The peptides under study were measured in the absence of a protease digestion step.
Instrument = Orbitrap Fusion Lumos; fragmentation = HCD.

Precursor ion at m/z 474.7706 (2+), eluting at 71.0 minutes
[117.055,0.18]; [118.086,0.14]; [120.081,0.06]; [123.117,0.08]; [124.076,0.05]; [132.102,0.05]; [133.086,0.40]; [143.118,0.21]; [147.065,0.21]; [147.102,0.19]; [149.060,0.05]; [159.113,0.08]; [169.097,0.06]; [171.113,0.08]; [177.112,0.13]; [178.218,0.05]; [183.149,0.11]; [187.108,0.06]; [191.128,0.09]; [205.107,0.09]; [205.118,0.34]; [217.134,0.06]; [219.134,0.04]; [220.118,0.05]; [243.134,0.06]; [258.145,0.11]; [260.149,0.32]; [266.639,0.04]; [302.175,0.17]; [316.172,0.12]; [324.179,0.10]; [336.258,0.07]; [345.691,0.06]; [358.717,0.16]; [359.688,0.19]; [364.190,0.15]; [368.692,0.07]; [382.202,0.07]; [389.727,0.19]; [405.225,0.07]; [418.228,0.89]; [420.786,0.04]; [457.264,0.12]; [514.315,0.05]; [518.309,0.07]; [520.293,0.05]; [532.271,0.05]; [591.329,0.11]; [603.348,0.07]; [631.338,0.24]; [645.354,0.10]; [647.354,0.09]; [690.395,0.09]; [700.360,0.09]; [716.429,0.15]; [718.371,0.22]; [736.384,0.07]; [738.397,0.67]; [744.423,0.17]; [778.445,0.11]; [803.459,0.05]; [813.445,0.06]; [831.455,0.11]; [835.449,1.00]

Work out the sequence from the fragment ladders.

The precursor at m/z 474.7706 with charge 2+ has a neutral mass of 947.527 Da.

With water plus a proton (19.018) as the starting point, the y ladder from the C-terminus reads:
y1 118.086: +99.068 = V
y2 205.118: +87.032 = S
y ion 591.329: +386.211 = a gap that this step does not resolve
y ion 738.397: +147.068 = F
y ion 835.449: +97.052 = P
Final y -> MH+: 113.08 = L/I

Beginning at a proton (1.007), read the b ions from the N-terminus:
b ion 514.315: +513.308 = a gap that this step does not resolve
b ion 645.354: +131.039 = M
b ion 744.423: +99.069 = V
b ion 831.455: +87.032 = S
From the final b ion to the whole peptide (MH+ minus water): 99.07 = V

Between the cleavages of b 514.315 and y 591.329, by the precursor mass: 156.10 = R

Peptide matched to the spectrum: LPFRMVSV, computed mass 947.526 Da. The ladders do not distinguish L from I.

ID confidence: 0.99
Fragment matches: y1+ 118.086; y2+ 205.118; y5+ 591.329; y6+ 738.397; y7+ 835.449; y7++ 418.228; b4+ 514.315; b5+ 645.354; b6+ 744.423; b7+ 831.455; y2-H2O+ 187.108; b7-H2O+ 813.445; a2+ 183.149; a6+ 716.429; a7+ 803.459; int(PFRM) 532.271; int(PFRMV) 631.338; int(PFRMVS) 718.371; imm(F) 120.081